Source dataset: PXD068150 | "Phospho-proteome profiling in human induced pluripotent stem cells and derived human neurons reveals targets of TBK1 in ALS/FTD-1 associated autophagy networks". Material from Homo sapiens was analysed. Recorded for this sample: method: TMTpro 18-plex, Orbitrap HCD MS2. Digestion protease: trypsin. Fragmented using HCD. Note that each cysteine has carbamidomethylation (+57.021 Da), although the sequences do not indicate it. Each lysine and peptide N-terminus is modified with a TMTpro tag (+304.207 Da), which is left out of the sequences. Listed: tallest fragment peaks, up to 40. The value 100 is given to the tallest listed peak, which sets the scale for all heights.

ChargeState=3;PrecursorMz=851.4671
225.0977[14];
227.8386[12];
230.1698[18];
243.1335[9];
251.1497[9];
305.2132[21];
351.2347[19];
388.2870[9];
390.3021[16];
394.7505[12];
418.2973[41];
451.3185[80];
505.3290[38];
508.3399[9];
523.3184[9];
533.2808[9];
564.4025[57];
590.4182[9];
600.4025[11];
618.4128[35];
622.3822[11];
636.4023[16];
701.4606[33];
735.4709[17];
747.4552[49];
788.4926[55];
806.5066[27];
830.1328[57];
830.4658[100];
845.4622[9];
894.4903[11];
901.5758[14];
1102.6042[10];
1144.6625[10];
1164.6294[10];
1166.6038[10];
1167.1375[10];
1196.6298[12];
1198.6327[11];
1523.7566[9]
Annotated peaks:
mz,ion
451.32,y1
564.40,y2
701.46,y3
351.23,y3^2
788.49,y4
394.75,y4^2
901.58,y5
1144.66,y7
418.30,b1
505.33,b2
618.41,b3
747.46,b4
894.49,b5
1166.60,b8
1523.76,b11
600.40,b3-H2O
1102.60,b8-CH4SO
390.30,a1
590.42,a3
830.13,precursor-CH4SO^3
845.46,precursor-H2O^3
225.10,int. SH
243.13,int. IE
251.15,int. HL
305.21,intact tag
830.47,precursor-CH4SO^3 13C
Proposed peptide: ISIEM[Oxidation]NGTLEDQLSHLK, 99%
Modified residues: oxidation on M5 | Chemical formula: C98[13C]14H188N24[15N]4O36S | Matched intensity: 80% | Protein's organism: Homo sapiens | Order not shown by the fragments: N6-T8, L9-E10